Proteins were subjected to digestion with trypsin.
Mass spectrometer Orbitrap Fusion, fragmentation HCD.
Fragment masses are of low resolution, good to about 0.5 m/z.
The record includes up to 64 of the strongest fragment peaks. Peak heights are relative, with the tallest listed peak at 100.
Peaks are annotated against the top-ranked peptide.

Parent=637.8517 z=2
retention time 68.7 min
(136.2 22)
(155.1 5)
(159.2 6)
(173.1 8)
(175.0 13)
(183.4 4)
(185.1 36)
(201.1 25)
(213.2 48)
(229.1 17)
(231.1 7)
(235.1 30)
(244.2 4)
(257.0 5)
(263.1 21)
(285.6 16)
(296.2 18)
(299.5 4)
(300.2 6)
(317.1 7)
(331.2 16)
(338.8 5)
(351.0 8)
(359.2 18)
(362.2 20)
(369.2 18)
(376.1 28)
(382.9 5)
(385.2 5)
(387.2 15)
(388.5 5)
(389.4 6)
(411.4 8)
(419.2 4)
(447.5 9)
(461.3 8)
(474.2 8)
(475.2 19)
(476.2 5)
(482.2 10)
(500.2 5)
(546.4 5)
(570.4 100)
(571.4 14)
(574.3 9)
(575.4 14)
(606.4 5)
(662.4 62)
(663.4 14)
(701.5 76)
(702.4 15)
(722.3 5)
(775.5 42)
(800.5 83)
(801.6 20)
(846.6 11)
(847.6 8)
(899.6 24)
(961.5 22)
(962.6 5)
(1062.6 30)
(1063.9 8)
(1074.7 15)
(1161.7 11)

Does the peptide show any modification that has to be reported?
No modification to report.

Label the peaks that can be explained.
175.0 (y1+ +R), 359.2 (y3+ +IA), 474.2 (y4+ +D), 575.4 (y5+ +T), 662.4 (y6+ +S), 775.5 (y7+ +I), 846.6 (y8+ +A), 961.5 (y9+ +D), 1074.7 (y10+ +L), 1161.7 (y11+ +S), 201.1 (b2+ +IS), 500.2 (b5+ +LDA), 229.1 (y2-NH3+), 296.2 (b3-H2O+), 482.2 (b5-H2O+), 173.1 (a2+), 663.4 (y6+ isotope), 962.6 (y9+ isotope)

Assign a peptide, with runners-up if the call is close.
ISLDAISTDIAR
ID confidence: 99%

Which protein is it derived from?
Apolipoprotein A1/A4/E (TK0001_0848, A0A2N9AJV8), residues 2695 to 2706 (shared; other genes: 1).

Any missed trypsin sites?
No missed cleavages.

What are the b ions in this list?
b2 and b5.